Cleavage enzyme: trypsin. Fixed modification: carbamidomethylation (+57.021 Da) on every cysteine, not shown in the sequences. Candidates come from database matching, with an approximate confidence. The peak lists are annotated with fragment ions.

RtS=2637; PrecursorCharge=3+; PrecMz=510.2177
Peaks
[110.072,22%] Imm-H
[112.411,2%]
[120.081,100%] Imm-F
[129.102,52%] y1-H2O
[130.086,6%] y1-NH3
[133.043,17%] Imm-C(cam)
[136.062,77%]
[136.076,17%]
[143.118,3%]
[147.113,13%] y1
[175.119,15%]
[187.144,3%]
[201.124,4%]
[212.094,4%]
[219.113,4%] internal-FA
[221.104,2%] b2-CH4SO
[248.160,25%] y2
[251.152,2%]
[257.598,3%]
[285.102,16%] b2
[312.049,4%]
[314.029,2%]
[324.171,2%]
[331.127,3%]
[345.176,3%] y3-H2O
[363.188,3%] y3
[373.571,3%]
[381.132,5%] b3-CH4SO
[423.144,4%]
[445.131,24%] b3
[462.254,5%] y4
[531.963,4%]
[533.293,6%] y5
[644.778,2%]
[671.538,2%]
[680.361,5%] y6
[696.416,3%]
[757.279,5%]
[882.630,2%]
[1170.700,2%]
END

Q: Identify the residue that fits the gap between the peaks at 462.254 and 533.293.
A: It works out to 71.039, which fits alanine (A) (residue mass 71.037).

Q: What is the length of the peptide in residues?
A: The peptide is 12 residues long.

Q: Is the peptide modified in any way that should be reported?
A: Yes, it is modified: oxidation on M1.

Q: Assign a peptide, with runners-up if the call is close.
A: M[Oxidation]HCPFCFAVDTK [99%]